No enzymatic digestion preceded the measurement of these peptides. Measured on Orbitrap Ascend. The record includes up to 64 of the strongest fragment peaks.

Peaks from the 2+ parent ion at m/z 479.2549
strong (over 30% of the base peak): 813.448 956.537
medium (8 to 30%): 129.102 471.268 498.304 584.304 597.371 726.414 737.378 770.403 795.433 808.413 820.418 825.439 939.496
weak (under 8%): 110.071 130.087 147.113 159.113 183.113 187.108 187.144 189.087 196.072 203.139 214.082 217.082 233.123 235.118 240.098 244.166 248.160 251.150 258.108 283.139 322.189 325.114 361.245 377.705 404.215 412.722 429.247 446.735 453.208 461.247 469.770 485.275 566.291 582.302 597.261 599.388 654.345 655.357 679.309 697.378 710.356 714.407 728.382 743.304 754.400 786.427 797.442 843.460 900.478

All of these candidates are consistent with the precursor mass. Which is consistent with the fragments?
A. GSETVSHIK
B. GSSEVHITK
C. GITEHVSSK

B.

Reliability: 0.99
Interpreted peaks:
147.113,y1
248.160,y2
361.245,y3
498.304,y4
597.371,y5
726.414,y6
813.448,y7
900.478,y8
597.261,b6
129.102,y1-H2O
130.087,y1-NH3
795.433,y7-H2O
214.082,b3-H2O
453.208,SEVH internal
110.071,imm(H)